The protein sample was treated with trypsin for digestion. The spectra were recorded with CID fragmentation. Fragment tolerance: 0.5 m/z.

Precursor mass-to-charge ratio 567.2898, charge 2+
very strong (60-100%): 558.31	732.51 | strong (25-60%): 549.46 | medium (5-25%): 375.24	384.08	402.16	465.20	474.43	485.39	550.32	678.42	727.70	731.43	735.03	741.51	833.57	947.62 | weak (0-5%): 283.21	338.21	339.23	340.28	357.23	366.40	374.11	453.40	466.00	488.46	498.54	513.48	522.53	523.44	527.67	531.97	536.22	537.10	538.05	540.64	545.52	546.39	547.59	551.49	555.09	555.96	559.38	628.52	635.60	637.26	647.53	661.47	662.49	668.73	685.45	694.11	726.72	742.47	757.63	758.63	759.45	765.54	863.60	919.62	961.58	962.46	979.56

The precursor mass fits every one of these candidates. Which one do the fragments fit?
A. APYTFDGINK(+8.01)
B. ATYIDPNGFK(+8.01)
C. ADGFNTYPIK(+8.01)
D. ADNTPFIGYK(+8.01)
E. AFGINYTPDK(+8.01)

D, peptide ADNTPFIGYK(+8.01). For the b and y ions, the match counts are 3 for A, 5 for B, 4 for C, 12 for D and 2 for E.

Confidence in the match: confident
Annotated peaks: 375.24 -> y3; 488.46 -> y4; 732.51 -> y6; 833.57 -> y7; 947.62 -> y8; 402.16 -> b4; 759.45 -> b7; 979.56 -> b9; 465.20 -> y8-H2O++; 283.21 -> b3-H2O; 741.51 -> b7-H2O; 961.58 -> b9-H2O; 731.43 -> a7; 558.31 -> p-H2O++